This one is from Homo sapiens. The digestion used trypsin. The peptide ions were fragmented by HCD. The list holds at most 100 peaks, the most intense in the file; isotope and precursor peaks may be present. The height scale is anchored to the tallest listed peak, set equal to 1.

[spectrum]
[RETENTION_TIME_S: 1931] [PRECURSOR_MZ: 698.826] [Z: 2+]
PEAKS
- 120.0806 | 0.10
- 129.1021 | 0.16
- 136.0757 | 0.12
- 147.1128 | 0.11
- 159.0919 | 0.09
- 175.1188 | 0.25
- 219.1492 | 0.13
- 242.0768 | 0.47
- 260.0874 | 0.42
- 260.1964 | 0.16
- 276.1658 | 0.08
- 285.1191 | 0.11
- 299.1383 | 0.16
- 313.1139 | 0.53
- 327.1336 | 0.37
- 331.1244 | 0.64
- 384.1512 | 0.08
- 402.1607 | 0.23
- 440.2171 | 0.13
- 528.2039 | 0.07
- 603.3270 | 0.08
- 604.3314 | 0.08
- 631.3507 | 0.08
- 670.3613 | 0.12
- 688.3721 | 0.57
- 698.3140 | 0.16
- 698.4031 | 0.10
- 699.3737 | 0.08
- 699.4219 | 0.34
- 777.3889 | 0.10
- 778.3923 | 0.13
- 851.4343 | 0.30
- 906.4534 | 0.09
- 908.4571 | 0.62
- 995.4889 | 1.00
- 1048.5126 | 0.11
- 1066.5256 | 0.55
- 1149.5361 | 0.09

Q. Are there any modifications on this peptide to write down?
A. Yes, report carbamylation on the N-terminus.

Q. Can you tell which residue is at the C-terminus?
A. Arginine, R.

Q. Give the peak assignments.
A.
136.08: Y immonium
175.12: y1+
242.08: b2-H2O+
260.09: b2+
313.11: b3-H2O+
331.12: b3+
384.15: b4-H2O+
402.16: b4+
528.20: b6-H2O+
631.35: y5+
670.36: y6-H2O+
688.37: y6+
851.43: y7+
908.46: y8+
995.49: y9+
1048.51: y10-H2O+
1066.53: y10+

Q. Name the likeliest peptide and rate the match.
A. [+43.0058]-DTAASGYGTQNIR
Reliability: almost certain

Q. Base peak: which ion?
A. At m/z 995.4889 the ion is y9+, which denotes the last 9 residues (SGYGTQNIR), charge 1+.